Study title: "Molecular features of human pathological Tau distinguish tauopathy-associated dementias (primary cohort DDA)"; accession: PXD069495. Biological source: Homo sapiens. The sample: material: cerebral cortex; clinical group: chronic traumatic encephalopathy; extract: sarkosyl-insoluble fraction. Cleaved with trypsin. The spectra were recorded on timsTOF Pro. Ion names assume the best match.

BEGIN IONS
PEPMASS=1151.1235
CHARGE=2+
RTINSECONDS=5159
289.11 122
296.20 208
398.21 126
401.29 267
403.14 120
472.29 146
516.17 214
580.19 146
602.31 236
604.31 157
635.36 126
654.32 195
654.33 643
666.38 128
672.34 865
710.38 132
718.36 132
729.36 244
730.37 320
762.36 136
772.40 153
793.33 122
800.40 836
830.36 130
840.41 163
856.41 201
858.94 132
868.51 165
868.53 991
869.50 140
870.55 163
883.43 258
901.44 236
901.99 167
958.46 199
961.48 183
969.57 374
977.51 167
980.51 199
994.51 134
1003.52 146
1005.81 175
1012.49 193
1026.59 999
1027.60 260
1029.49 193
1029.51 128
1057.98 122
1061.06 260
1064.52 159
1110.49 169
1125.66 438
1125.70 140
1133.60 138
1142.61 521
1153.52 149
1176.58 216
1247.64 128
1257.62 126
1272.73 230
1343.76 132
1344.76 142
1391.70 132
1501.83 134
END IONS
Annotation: 401.29 y3 +LIR, 868.53 y8, 969.57 y9 +T, 1026.59 y10 +G, 1125.66 y11 +V, 1272.73 y12 +F, 1343.76 y13 +A, 1501.83 y15 +TG, 672.34 b7, 729.36 b8 +G, 800.40 b9 +A, 901.44 b10 +T, 958.46 b11 +G, 1029.51 b12 +A, 1176.58 b13 +F, 654.33 b7-H2O, 883.43 b10-H2O, 1257.62 b14-H2O, 772.40 a9, 1142.61 precursor-NH3++, 1344.76 y13 M+1
Candidates, best first:
* [Formyl]-AVIGMTAGATGAFVGTPAEVALIR (prob. 0.40)
* something unlisted (prob. 0.60)
Measured neutral mass: 2300.232 Da